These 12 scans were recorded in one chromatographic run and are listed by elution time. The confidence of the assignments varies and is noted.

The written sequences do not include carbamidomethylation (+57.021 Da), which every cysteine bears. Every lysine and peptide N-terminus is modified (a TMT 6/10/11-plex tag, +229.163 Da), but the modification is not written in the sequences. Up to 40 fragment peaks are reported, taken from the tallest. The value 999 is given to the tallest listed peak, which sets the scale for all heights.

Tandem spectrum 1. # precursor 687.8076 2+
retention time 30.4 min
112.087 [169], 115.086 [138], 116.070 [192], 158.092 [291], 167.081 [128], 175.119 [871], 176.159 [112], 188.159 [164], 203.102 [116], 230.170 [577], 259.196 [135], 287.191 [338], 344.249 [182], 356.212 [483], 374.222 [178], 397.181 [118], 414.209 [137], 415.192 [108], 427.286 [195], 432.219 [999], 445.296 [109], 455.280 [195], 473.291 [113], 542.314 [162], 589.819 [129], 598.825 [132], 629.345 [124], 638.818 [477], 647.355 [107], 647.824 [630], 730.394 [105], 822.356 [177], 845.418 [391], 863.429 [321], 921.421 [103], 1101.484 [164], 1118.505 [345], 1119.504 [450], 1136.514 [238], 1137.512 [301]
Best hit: GS(+79.97)VSSTDQER, fairly confident, 95%
Precursor mass error: -1.5 ppm
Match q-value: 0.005
Observed mass: 1373.601 Da
Peak assignments: 432.219 y(3), 175.119 y(1), 230.170 cleaved tag, 356.212 b(2)-H3PO4, 638.818 prec-H3PO4^2, 845.418 b(7)-H3PO4, 287.191 b(1), 158.092 y(1)-NH3, 455.280 b(3)-H3PO4, 822.356 y(7), 112.087 R-NH3 immonium, 542.314 b(4)-H3PO4, 414.209 y(3)-H2O, 259.196 a(1), 629.345 b(5)-H3PO4, 415.192 y(3)-NH3, 730.394 b(6)-H3PO4, 921.421 y(8)

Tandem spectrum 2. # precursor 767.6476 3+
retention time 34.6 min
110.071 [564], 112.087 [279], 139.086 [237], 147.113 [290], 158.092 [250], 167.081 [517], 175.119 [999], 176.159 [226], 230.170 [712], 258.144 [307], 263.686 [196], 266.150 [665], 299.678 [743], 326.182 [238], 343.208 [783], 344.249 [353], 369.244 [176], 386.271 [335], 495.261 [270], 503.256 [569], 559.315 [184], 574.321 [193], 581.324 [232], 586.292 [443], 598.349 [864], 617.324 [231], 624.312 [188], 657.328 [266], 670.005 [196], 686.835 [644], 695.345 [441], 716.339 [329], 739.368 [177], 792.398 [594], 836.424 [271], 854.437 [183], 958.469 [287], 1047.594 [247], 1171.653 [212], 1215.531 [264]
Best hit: RPDHSGGS(+79.97)PS(+79.97)PPTS(+79.97)EPAR, tentative, 40%; alternatively RPDHSGGS(+79.97)PS(+79.97)PPT(+79.97)SEPAR, doubtful, 25%; alternatively RPDHS(+79.97)GGSPS(+79.97)PPTS(+79.97)EPAR, doubtful, 15%; alternatively RPDHS(+79.97)GGSPS(+79.97)PPT(+79.97)SEPAR, doubtful, 10%; alternatively anything else, doubtful, 10%
Observed mass: 2299.921 Da
Peak assignments for the first candidate: 175.119 y(1), 598.349 b(3), 343.208 y(3), 299.678 b(3)^2, 230.170 cleaved tag, 503.256 b(8)-H3PO4^2, 110.071 H immonium, 386.271 b(1), 112.087 R-NH3 immonium, 836.424 y(8)-H3PO4, 158.092 y(1)-NH3, 326.182 y(3)-NH3, 581.324 b(3)-NH3, 739.368 y(7)-H3PO4

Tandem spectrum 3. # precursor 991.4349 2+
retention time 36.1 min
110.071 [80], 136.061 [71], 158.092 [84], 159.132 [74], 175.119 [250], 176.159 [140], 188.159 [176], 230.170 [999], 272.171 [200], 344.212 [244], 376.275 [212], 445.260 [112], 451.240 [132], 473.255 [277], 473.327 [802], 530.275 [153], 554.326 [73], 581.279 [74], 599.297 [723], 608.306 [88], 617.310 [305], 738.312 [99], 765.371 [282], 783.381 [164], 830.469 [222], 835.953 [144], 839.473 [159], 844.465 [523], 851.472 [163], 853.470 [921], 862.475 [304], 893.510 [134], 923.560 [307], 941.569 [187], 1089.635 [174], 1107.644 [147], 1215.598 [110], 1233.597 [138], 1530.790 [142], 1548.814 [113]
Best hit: NEGS(+79.97)PS(+79.97)PRQS(+79.97)PK, tentative, 60%; alternatively anything else, tentative, 40%
Observed mass: 1980.855 Da
Peak assignments: 230.170 cleaved tag, 473.327 y(2), 599.297 b(4)-H3PO4, 923.560 y(6)-H3PO4, 473.255 b(2), 344.212 b(1), 376.275 y(1), 530.275 b(3), 445.260 a(2)

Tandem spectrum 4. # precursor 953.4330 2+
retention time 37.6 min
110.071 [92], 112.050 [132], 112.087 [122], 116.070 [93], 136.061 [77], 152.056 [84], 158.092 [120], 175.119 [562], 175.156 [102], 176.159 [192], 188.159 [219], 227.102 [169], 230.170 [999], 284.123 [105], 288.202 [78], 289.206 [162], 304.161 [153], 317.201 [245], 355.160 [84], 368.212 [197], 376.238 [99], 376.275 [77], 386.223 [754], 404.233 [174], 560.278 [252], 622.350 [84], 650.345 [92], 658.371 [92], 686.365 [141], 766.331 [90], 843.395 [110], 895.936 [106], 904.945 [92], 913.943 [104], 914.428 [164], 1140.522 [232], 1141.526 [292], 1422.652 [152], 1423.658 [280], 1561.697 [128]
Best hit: SS(+79.97)PGQPEAGPEGAQER, confident, 99%
Precursor mass error: +2.4 ppm
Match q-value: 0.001
Observed mass: 1904.851 Da
Peak assignments: 230.170 cleaved tag, 386.223 b(2)-H3PO4, 175.119 y(1), 1141.526 y(11)+i, 560.278 y(5), 317.201 b(1), 1140.522 y(11), 914.428 y(9), 289.206 a(1), 304.161 y(2), 1422.652 y(14), 112.087 R-NH3 immonium, 158.092 y(1)-NH3, 843.395 y(8), 284.123 int. GPE, 766.331 b(5), 355.160 int. QPE

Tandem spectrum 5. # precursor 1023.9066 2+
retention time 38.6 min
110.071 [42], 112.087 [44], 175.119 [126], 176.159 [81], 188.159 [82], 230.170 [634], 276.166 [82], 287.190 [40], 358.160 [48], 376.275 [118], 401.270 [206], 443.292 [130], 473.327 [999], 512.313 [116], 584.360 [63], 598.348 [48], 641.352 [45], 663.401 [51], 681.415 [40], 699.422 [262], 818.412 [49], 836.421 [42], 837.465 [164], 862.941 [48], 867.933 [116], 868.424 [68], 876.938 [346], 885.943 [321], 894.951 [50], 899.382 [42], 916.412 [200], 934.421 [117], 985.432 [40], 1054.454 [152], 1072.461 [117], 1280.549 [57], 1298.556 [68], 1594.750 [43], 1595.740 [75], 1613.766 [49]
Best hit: GRS(+79.97)ECDS(+79.97)S(+79.97)PEPK, fairly confident, 95%
Precursor mass error: +0.6 ppm
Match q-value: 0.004
Observed mass: 2045.799 Da
Peak assignments: 473.327 y(2), 230.170 cleaved tag, 699.422 y(4), 916.412 b(6)-H3PO4, 443.292 b(2), 376.275 y(1), 512.313 b(3)-H3PO4, 584.360 y(3)-H2O, 641.352 b(4)-H3PO4, 112.087 R-NH3 immonium, 681.415 y(4)-H2O, 287.190 b(1)

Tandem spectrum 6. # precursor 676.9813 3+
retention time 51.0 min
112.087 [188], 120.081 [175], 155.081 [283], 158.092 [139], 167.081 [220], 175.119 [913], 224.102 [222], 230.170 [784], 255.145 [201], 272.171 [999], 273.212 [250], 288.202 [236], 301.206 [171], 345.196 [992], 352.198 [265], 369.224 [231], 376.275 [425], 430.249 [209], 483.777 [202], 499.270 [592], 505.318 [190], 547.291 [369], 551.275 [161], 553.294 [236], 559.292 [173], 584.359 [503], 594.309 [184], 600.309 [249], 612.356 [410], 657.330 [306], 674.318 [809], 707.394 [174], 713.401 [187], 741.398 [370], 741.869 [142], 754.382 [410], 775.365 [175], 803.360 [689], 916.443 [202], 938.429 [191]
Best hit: DPGLEPGPDS(+79.97)PGGSSPPR selected as M+1, confident, 99%
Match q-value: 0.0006
Observed mass: 2027.922 Da (M+1 peak)
Peak assignments: 272.171 y(2), 345.196 b(1), 175.119 y(1), 230.170 cleaved tag, 499.270 b(3), 584.359 a(4), 612.356 b(4), 754.382 y(8), 741.398 b(5), 657.330 y(7), 155.081 int. PG, 352.198 y(3)-NH3, 600.309 y(6), 369.224 y(3), 255.145 y(2)-NH3, 938.429 y(10)-H3PO4, 112.087 R-NH3 immonium, 713.401 a(5), 158.092 y(1)-NH3

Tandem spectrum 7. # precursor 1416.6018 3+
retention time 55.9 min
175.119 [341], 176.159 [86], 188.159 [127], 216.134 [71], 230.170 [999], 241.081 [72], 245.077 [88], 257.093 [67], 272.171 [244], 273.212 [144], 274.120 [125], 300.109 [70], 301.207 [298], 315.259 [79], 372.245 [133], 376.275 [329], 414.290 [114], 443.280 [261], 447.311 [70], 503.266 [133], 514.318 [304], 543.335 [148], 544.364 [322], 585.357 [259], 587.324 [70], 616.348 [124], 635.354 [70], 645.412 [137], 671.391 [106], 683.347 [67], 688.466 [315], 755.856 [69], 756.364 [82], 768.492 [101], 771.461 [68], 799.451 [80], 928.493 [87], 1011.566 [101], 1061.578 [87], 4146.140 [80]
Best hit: ALEQQEAES(+79.97)DSS(+79.97)DTEEKDDDDDDEEDVGKR selected as M+1, doubtful, 25%; alternatively ALEQQEAES(+79.97)DS(+79.97)SDTEEKDDDDDDEEDVGKR selected as M+1, doubtful, 20%; alternatively ALEQQEAES(+79.97)DSSDT(+79.97)EEKDDDDDDEEDVGKR selected as M+1, doubtful, 15%; alternatively ALEQQEAESDS(+79.97)S(+79.97)DTEEKDDDDDDEEDVGKR selected as M+1, doubtful, 15%; alternatively anything else, doubtful, 25%
Observed mass: 4246.784 Da (M+1 peak)
Peak assignments for the first candidate: 230.170 cleaved tag, 175.119 y(1), 688.466 y(4), 301.207 b(1), 543.335 b(3), 273.212 a(1), 616.348 int. EEK, 414.290 b(2), 671.391 b(4), 1061.578 y(7), 928.493 b(6), 799.451 b(5), 771.461 a(5)

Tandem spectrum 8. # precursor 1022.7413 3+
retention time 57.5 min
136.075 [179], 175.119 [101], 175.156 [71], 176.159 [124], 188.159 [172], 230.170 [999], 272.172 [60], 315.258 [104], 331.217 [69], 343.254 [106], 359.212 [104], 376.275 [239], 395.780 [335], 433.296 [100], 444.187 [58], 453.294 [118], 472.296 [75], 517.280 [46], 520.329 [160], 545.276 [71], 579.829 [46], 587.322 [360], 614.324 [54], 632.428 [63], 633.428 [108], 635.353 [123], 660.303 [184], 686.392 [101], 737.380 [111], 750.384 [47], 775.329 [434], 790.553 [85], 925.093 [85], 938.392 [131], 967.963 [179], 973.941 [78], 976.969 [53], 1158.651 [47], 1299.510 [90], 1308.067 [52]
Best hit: EGEDDYYT(+79.97)DGEES(+79.97)S(+79.97)DDGKK, tentative, 55%; alternatively EGEDDYY(+79.97)TDGEES(+79.97)S(+79.97)DDGKK, doubtful, 15%; alternatively EGEDDYY(+79.97)T(+79.97)DGEES(+79.97)SDDGKK, doubtful, 15%; alternatively EGEDDYY(+79.97)T(+79.97)DGEESS(+79.97)DDGKK, doubtful, 10%
Observed mass: 3065.202 Da
Peak assignments for the first candidate: 230.170 cleaved tag, 775.329 b(5), 395.780 y(3)^2, 376.275 y(1), 660.303 b(4), 136.075 Y immonium, 938.392 b(6), 453.294 y(4)^2, 359.212 b(1), 1299.510 b(9)-H3PO4, 790.553 y(3), 545.276 b(3), 331.217 a(1), 517.280 a(3)

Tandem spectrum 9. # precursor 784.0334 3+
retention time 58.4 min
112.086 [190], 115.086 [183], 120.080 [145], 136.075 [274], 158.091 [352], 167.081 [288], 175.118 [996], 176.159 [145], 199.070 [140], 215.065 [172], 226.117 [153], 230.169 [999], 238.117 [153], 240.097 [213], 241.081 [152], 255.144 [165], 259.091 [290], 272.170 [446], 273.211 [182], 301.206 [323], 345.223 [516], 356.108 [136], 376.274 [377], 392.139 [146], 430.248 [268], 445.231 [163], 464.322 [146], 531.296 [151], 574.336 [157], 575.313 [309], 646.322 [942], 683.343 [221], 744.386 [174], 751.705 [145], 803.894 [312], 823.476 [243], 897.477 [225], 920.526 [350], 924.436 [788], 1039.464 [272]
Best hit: AETN(+0.98)S(+79.97)RVSGVDGYETEGIR, leaning, 75%; alternatively AETNSRVS(+79.97)GVDGYETEGIR selected as M+1, doubtful, 5%; alternatively AETNS(+79.97)RVSGVDGYETEGIR selected as M+1, doubtful, 5%
Observed mass: 2349.078 Da
Peak assignments for the first candidate: 230.169 cleaved tag, 175.118 y(1), 646.322 b(4), 924.436 y(8), 345.223 y(3), 158.091 y(1)-NH3, 301.206 b(1), 803.894 y(15)-H3PO4^2, 575.313 y(5), 136.075 Y immonium, 1039.464 y(9), 430.248 b(2), 112.086 R-NH3 immonium, 273.211 a(1), 531.296 b(3)

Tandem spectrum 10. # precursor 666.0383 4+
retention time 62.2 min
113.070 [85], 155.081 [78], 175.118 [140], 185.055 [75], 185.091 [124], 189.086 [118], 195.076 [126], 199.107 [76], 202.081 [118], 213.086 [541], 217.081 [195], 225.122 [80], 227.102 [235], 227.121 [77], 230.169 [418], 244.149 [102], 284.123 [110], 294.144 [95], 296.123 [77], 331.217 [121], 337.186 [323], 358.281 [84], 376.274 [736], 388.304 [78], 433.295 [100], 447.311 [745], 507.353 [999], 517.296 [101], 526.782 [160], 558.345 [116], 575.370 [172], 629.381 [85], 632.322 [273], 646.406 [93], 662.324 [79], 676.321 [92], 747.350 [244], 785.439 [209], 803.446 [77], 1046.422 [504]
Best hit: TWDDDS(+79.97)DPESETDPDAQAK selected as M+1, fairly confident, 85%; alternatively TWDDDSDPES(+79.97)ETDPDAQAK selected as M+1, doubtful, 5%
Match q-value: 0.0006
Observed mass: 2660.124 Da (M+1 peak)
Peak assignments for the first candidate: 447.311 y(2), 376.274 y(1), 1046.422 b(7)-H3PO4, 230.169 cleaved tag, 632.322 b(3), 747.350 b(4), 575.370 y(3), 331.217 b(1), 558.345 y(3)-NH3, 284.123 int. PDA, 517.296 b(2), 646.406 y(4), 629.381 y(4)-NH3

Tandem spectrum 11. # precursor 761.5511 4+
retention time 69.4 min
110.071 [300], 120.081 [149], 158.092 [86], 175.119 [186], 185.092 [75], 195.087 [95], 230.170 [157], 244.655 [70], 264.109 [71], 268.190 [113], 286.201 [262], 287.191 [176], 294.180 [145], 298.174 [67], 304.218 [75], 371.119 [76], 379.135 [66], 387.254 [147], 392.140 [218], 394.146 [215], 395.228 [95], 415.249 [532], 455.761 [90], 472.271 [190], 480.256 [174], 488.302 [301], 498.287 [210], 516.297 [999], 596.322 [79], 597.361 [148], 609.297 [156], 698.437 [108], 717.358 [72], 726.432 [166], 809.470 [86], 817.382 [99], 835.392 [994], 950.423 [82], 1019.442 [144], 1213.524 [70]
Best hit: GQTPLT(+79.97)EGS(+79.97)EDLDGHS(+79.97)DPEESFAR, fairly confident, 85%; alternatively anything else, doubtful, 15%
Precursor mass error: -0.7 ppm
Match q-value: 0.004
Observed mass: 3042.175 Da
Peak assignments: 516.297 b(3), 835.392 y(7), 415.249 b(2), 488.302 a(3), 110.071 H immonium, 498.287 b(3)-H2O, 175.119 y(1), 287.191 b(1), 480.256 y(4), 726.432 b(5), 230.170 cleaved tag, 609.297 y(5), 120.081 F immonium, 387.254 a(2), 1019.442 y(9)-H3PO4, 698.437 a(5), 817.382 y(7)-H2O, 195.087 int. GH, 158.092 y(1)-NH3, 809.470 b(6)-H3PO4, 950.423 y(8), 596.322 b(4)-NH3, 1213.524 y(11)-H3PO4

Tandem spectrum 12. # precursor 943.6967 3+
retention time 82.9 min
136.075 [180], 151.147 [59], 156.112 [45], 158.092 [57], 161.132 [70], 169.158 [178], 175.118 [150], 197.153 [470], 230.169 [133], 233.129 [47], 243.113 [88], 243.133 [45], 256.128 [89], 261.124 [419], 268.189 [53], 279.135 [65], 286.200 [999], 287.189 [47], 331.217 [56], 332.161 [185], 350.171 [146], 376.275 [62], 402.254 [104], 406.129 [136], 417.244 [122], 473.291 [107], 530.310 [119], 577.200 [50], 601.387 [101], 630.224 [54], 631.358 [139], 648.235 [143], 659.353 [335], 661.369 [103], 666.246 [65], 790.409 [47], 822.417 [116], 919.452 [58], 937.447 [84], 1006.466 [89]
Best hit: TAAGEYDS(+79.97)VS(+79.97)ES(+79.97)EDEEMLEIR, fairly confident, 95%
Precursor mass error: +1.9 ppm
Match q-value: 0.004
Observed mass: 2828.068 Da
Peak assignments: 659.353 b(5), 136.075 Y immonium, 175.118 y(1), 631.358 a(5), 230.169 cleaved tag, 417.244 y(3), 530.310 b(4), 822.417 b(6), 473.291 b(3), 402.254 b(2), 661.369 y(5), 1006.466 b(8)-H3PO4, 937.447 b(7), 919.452 y(7), 158.092 y(1)-NH3, 331.217 b(1), 790.409 y(6)

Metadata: The sample was sourced from Homo sapiens. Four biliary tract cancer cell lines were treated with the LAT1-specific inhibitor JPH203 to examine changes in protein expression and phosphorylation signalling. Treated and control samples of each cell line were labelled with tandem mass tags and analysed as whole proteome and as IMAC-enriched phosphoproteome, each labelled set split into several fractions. Sample details: strain: KKU-100; material: biliary tract cancer cells; extract: IMAC phosphopeptide enrichment. Cleavage enzyme: trypsin. MS used: Q Exactive.